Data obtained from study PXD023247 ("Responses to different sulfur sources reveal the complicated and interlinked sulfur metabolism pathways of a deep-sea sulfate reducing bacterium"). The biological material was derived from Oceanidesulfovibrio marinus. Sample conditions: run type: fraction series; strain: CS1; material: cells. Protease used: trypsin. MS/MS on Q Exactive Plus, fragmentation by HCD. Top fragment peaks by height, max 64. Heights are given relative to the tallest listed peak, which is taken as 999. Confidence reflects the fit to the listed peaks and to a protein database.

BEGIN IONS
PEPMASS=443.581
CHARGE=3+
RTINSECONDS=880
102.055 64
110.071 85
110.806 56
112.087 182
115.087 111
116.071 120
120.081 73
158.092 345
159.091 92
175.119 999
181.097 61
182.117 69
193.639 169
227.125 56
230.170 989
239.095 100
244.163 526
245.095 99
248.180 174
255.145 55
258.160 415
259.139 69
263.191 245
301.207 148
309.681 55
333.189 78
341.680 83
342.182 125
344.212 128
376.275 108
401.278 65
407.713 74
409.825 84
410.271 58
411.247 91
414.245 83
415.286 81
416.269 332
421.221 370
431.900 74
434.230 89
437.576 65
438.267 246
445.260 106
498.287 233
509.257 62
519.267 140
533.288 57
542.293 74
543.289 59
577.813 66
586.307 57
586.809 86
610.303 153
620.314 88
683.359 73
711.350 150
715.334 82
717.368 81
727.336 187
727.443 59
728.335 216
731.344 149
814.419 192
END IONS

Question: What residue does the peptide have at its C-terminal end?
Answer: R, arginine.

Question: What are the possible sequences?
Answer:
1. [TMT6plex]-REPPTWSAR: 0.99

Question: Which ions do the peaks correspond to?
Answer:
175.119,y1
230.170,tag ion
258.160,b2²⁺
158.092,y1-NH3
498.287,b2-NH3
814.419,y7
112.087,imm. R-NH3
193.639,b1²⁺
519.267,y4
159.091,imm. W
620.314,y5
717.368,y6
333.189,y3
407.713,y7²⁺
542.293,b7²⁺
577.813,b8²⁺
437.576,p-H2O³⁺
102.055,imm. E
533.288,b7-H2O²⁺